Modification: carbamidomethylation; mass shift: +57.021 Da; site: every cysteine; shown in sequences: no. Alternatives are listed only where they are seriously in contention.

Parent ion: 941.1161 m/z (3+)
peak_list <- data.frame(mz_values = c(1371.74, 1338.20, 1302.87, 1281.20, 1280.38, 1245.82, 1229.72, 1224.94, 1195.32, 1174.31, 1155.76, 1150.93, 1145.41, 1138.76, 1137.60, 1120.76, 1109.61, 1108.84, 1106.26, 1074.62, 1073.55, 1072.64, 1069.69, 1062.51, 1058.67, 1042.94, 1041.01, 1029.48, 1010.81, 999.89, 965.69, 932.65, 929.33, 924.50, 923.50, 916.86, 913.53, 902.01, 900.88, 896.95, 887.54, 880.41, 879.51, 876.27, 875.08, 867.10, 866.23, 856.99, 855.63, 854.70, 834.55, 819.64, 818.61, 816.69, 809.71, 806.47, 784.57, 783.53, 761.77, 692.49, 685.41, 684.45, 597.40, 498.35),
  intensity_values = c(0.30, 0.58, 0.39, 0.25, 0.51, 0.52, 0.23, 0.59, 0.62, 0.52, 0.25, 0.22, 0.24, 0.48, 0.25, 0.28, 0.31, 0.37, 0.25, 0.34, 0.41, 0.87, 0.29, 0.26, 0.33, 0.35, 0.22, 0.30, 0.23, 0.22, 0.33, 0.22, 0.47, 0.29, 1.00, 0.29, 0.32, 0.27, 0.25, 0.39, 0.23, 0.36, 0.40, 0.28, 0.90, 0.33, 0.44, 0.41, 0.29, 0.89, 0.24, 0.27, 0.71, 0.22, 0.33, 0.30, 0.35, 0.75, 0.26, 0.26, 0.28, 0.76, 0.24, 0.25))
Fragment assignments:
y4 498.35
y5 597.40
y6 684.45
y7 783.53
y8 854.70
y10 1072.64
y16²⁺ 896.95
y17²⁺ 965.69
y18²⁺ 1058.67
b9 1029.48
b11 1229.72
b13²⁺ 761.77
b19²⁺ 1069.69
b24²⁺ 1338.20
y6 13C 685.41
y7 13C 784.57
y8 13C 855.63
y10 13C 1073.55
Rank 1: SGDITMTWHSIYQ(deam)DLMSAVSVVHDK, 70%; alternatively SGDITMTWHSIYQDLMSAVSVVHDK via the M+1 peak, 15%
The 1 Da shift has two readings: isotope or deamidation.

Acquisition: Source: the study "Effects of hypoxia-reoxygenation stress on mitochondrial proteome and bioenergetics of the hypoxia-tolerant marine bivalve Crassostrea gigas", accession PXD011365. In terms of species, the sample is from Magallana gigas. Recorded for this sample: material: gill mitochondria; extract: phosphoprotein-enriched mitochondrial proteins. Proteins were subjected to digestion with trypsin. Fragments were measured at unit resolution, so match them within 0.5 m/z.